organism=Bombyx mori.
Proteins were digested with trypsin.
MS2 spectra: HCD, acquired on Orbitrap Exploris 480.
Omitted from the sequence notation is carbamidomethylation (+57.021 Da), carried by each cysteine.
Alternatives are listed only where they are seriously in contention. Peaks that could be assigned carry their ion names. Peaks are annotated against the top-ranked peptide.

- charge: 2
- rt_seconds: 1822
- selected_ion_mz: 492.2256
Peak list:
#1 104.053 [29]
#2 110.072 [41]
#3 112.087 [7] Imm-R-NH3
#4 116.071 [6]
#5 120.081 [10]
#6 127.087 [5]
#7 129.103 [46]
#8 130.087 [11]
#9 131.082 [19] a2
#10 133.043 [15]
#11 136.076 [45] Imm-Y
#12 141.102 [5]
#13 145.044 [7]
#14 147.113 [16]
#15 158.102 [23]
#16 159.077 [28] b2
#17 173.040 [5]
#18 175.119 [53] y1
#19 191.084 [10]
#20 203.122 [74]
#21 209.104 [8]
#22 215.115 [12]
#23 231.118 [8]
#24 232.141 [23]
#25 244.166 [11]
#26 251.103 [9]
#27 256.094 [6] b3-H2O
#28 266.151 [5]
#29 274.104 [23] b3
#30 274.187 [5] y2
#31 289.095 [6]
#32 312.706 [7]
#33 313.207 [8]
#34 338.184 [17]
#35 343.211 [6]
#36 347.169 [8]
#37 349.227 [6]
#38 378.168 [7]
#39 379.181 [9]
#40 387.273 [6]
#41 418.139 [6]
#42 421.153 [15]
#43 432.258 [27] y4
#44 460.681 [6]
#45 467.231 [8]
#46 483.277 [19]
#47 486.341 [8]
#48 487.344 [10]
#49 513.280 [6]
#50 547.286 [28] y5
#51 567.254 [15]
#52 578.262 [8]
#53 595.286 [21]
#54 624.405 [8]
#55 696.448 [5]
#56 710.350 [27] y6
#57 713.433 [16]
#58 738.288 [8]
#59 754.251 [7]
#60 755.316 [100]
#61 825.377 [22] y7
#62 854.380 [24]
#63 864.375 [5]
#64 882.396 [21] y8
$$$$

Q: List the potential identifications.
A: TGDYDSAVR
Confidence in the match: 0.99

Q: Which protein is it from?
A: Low molecular mass lipoprotein PBMHPC-21 (P09337), residues 43 to 51 (shared; other genes: 7).

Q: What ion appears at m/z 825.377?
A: The ion y7 gives the peak at m/z 825.377; it corresponds to the last 7 residues (DYDSAVR), charge 1+.

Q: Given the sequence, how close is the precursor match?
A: The m/z should be 492.2251 in theory, so the error is +1.1 ppm.

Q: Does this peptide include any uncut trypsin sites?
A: No site was missed.